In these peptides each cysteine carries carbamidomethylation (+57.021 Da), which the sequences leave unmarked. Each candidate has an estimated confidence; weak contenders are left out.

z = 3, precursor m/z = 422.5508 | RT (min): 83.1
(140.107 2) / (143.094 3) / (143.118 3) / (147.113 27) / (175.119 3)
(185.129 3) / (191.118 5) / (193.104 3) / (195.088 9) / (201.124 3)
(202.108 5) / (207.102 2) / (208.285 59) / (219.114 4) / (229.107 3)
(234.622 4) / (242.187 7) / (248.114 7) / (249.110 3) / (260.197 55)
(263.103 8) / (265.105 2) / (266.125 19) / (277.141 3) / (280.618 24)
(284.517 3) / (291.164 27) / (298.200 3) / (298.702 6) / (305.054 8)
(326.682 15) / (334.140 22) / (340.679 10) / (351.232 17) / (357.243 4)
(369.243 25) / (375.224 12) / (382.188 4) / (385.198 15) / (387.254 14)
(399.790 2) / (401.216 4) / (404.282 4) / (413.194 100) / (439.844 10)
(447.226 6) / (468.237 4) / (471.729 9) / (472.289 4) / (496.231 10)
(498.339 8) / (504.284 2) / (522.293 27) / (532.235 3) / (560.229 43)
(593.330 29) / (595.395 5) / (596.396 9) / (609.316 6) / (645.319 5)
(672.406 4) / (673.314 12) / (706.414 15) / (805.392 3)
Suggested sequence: HGAFM(ox)LAFDLK (0.99)
PTMs: oxidation on M5
Elemental formula: C59H88N14O15S
Theoretical neutral mass: 1264.6274 Da
Mass error: +2.5 ppm
Cleavages seen: 9 of 10
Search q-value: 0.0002
Neutral mass: 1264.631 Da
Order not shown by the fragments: H1-G2
Interpreted peaks: y1 (147.113); internal-LA (185.129); internal-AF-CO (191.118); b2 (195.088); b4++ (207.102); internal-AF (219.114); y2-H2O (242.187); b3-H2O (248.114); y2 (260.197); internal-FD (263.103); b3 (266.125); b5++ (280.618); internal-AFD (334.140); y3 (375.224); a4 (385.198); p-CH4SO+++ (401.216); b4 (413.194); internal-LAFD (447.226); b5-CH4SO (496.231); y4-H2O (504.284); y4 (522.293); a5 (532.235); b5 (560.229); y5 (593.330); b6-CH4SO (609.316); a6 (645.319); b6 (673.314); y6 (706.414)

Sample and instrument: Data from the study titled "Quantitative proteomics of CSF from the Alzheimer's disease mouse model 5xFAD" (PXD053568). The specimen is from Mus musculus. Experimental condition: material: cerebrospinal fluid. The peptides come from proteins digested with trypsin. The fragmentation method was HCD, and the measurements were made on Q Exactive HF.